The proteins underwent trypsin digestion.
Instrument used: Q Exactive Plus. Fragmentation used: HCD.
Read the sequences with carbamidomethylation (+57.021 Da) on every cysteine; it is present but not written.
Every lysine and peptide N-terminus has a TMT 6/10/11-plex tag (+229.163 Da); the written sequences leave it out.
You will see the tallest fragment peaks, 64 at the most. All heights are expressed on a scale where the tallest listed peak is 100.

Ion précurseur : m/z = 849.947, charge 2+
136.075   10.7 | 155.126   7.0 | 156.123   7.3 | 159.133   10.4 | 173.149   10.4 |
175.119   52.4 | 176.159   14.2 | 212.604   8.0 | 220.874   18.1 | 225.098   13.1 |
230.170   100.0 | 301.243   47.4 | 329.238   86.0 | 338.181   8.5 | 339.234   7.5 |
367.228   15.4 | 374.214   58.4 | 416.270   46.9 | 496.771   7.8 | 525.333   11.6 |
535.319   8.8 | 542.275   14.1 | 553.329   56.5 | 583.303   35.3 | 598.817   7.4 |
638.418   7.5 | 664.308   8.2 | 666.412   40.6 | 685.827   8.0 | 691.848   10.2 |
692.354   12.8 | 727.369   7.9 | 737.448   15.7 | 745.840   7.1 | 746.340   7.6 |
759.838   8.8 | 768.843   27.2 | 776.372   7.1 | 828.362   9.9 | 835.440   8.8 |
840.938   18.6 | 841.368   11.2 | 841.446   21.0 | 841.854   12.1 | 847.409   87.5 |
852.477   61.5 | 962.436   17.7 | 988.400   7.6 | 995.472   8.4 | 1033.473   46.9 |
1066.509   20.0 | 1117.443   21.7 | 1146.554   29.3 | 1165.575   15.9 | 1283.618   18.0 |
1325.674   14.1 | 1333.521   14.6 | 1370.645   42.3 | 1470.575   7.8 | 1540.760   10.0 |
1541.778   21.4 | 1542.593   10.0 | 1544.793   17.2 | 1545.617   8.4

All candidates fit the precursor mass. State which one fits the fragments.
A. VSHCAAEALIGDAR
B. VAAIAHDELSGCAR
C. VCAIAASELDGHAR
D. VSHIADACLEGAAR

D fits best. b and y ion matches: 9 for A, 5 for B, 5 for C and 21 for D.

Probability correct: 99%
Marked peaks: 175.119 (y1) | 374.214 (y4) | 776.372 (y7) | 847.409 (y8) | 962.436 (y9) | 1033.473 (y10) | 1146.554 (y11) | 1283.618 (y12) | 1370.645 (y13) | 685.827 (y13^2+) | 329.238 (b1) | 416.270 (b2) | 553.329 (b3) | 666.412 (b4) | 737.448 (b5) | 852.477 (b6) | 542.275 (b8^2+) | 598.817 (b9^2+) | 1325.674 (b10) | 691.848 (b11^2+) | 727.369 (b12^2+) | 535.319 (b3-H2O) | 301.243 (a1) | 525.333 (a3) | 638.418 (a4) | 840.938 (precursor-H2O^2+) | 225.098 (SH internal) | 338.181 (SHI internal) | 230.170 (intact tag) | 692.354 (b11^2+ iso1) | 841.446 (precursor-H2O^2+ iso1)